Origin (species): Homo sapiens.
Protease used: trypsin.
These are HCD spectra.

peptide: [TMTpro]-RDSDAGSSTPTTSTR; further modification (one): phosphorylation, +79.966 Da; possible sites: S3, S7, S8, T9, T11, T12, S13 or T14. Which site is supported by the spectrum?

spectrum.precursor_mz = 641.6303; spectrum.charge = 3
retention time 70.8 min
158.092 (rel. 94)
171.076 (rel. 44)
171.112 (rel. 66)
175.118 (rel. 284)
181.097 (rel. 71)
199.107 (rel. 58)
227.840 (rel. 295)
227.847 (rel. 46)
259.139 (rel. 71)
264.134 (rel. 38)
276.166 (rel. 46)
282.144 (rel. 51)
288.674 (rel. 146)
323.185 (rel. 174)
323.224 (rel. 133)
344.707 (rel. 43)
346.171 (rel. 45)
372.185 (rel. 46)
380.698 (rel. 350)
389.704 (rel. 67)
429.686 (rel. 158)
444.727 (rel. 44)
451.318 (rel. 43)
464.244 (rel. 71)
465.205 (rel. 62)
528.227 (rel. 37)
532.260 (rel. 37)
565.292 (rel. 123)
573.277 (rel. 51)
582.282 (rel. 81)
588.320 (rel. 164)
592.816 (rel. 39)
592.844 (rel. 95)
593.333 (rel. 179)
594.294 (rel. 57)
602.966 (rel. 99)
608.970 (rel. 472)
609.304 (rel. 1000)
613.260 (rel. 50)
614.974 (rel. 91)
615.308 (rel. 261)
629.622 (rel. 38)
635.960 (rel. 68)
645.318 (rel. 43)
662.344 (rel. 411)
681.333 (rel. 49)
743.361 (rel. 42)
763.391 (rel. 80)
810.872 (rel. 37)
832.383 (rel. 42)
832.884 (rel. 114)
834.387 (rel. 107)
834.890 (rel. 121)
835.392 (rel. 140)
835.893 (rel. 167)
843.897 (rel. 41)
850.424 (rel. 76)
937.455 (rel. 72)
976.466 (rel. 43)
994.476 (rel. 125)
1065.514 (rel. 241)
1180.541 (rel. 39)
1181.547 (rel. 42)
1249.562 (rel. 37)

For b4++ at 429.686, y10 at 994.476 and y11 at 1065.514, S3 gives a match and placement on S7 gives none. The site that agrees with b4++ at 429.686, y10 at 994.476 and y11 at 1065.514 is S3 and not S8. Agreement with b4++ at 429.686, y10 at 994.476 and y11 at 1065.514 is found for S3 but not for T9. The site turns out to be S3: [TMTpro]-RDS[Phospho]DAGSSTPTTSTR.

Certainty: 0.99
Matched peaks: 158.092 is y1-NH3, 171.112 is int(TP-CO), 175.118 is y1, 181.097 is int(TP-H2O), 199.107 is int(TP), 259.139 is y2-NH3, 276.166 is y2, 288.674 is b2++, 323.185 is b3-H3PO4++, 346.171 is y3-NH3, 380.698 is b4-H3PO4++, 429.686 is b4++, 444.727 is b6-H3PO4++, 464.244 is y4, 465.205 is b5++, 528.227 is b7-H2O++, 565.292 is y5, 582.282 is b9-H3PO4++, 608.970 is p-H3PO4+++, 609.304 is p-H3PO4+++ isotope, 645.318 is y6-NH3, 662.344 is y6, 681.333 is b11-H3PO4++, 763.391 is y7, 850.424 is y8, 937.455 is y9, 976.466 is y10-H2O, 994.476 is y10, 1065.514 is y11, 1180.541 is y12, 1181.547 is y12 isotope, 1249.562 is y13-H3PO4